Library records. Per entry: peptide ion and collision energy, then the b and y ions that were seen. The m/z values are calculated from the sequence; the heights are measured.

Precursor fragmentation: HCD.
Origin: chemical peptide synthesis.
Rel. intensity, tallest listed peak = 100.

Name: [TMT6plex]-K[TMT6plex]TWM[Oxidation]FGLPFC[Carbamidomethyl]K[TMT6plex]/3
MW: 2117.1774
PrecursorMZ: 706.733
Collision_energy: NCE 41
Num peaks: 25
268.657 1 y2²⁺
294.218 5 b1²⁺
342.191 3 y3²⁺
344.742 13 b2²⁺
376.276 26 y1
390.717 12 y4²⁺
437.781 30 b3²⁺
511.299 12 b4²⁺
536.306 49 y2
584.833 6 b5²⁺
587.428 10 b1
613.344 17 b6²⁺
669.886 4 b7²⁺
683.375 36 y3
688.476 7 b2
718.412 1 b8²⁺
780.428 100 y4
874.555 9 b3
893.512 7 y5
950.533 15 y6
1021.591 1 b4
1097.602 6 y7
1225.680 4 b6
1338.764 1 b7
1742.916 1 b10

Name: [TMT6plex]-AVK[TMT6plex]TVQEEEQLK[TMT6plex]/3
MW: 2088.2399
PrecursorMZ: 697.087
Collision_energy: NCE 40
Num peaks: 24
301.207 45 b1
376.276 100 y1
379.270 28 b3²⁺
400.276 30 b2
429.794 52 b4²⁺
479.328 29 b5²⁺
489.360 43 y2
543.358 43 b6²⁺
607.879 37 b7²⁺
617.418 30 y3
672.400 31 b8²⁺
736.922 34 b9²⁺
746.461 31 y4
757.534 10 b3
800.951 22 b10²⁺
857.493 9 b11²⁺
875.504 27 y5
895.027 9 y11²⁺
957.650 10 b5
1004.546 18 y6
1085.708 9 b6
1132.605 11 y7
1332.721 16 y9
1343.793 11 b8

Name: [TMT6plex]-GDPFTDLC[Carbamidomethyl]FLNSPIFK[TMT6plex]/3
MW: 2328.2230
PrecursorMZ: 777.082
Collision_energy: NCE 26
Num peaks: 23
367.244 37 y4²⁺
376.276 19 y1
410.760 10 y5²⁺
467.782 1 y6²⁺
499.271 2 b3
523.344 32 y2
597.858 2 y8²⁺
636.428 9 y3
646.340 7 b4
733.481 100 y4
747.387 6 b5
820.513 29 y5
862.414 23 b6
934.556 34 y6
975.498 22 b7
1047.640 7 y7
1135.529 25 b8
1194.708 4 y8
1282.598 18 b9
1354.739 2 y9
1395.682 13 b10
1509.724 7 b11
1596.757 8 b12

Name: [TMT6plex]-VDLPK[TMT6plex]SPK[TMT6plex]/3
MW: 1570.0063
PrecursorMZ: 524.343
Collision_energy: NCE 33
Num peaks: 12
329.239 15 b1
376.276 7 y1
444.266 59 b2
459.313 2 y4²⁺
473.328 20 y2
506.334 18 b5²⁺
507.839 48 y5²⁺
549.850 21 b6²⁺
557.350 15 b3
560.361 9 y3
564.381 100 y6²⁺
621.895 28 y7²⁺

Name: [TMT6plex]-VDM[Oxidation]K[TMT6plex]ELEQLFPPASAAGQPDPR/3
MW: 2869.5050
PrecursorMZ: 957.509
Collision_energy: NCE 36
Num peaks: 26
175.119 8 y1
272.172 100 y2
329.239 2 b1
444.266 6 b2
484.251 1 y4
539.304 3 b5²⁺
582.294 7 y12²⁺
595.846 2 b6²⁺
660.368 8 b7²⁺
724.397 30 b8²⁺
740.369 1 y7
780.939 25 b9²⁺
811.406 1 y8
854.473 15 b10²⁺
898.438 3 y9
969.475 2 y10
1066.528 12 y11
1077.601 1 b5
1163.580 34 y12
1310.649 6 y13
1319.728 2 b7
1423.733 1 y14
1447.787 2 b8
1551.791 1 y15
1560.871 3 b9
1707.939 3 b10

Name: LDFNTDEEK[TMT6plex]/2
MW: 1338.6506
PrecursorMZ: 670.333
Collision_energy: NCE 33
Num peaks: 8
229.118 41 b2
376.276 96 y1
490.230 8 b4
505.318 81 y2
634.361 99 y3
749.388 100 y4
850.436 97 y5
964.478 33 y6